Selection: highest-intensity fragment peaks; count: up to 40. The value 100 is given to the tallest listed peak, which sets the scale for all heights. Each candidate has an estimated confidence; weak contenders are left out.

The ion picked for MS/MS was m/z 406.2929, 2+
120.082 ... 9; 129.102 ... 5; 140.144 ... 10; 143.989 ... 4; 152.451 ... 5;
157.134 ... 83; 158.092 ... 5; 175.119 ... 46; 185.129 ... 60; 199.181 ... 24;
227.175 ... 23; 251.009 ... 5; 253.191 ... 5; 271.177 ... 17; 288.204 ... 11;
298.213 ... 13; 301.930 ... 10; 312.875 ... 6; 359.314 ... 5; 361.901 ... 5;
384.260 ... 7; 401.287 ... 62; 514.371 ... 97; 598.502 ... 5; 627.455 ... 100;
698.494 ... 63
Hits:
  LAILILR [moderate]
Observed mass: 810.571 Da
What each peak is:
120.082 ... 9 [?]; 129.102 ... 5 [?]; 140.144 ... 10 [?]; 143.989 ... 4 [?]; 152.451 ... 5 [?];
157.134 ... 83 [a2]; 158.092 ... 5 [y1-NH3]; 175.119 ... 46 [y1]; 185.129 ... 60 [b2]; 199.181 ... 24 [int IL-CO];
227.175 ... 23 [int IL]; 251.009 ... 5 [?]; 253.191 ... 5 [?]; 271.177 ... 17 [y2-NH3]; 288.204 ... 11 [y2];
298.213 ... 13 [b3]; 301.930 ... 10 [?]; 312.875 ... 6 [?]; 359.314 ... 5 [?]; 361.901 ... 5 [?];
384.260 ... 7 [y3-NH3]; 401.287 ... 62 [y3]; 514.371 ... 97 [y4]; 598.502 ... 5 [?]; 627.455 ... 100 [y5];
698.494 ... 63 [y6]

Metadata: Cleavage enzyme: trypsin. The instrument in this experiment was Q Exactive; ions were fragmented by HCD.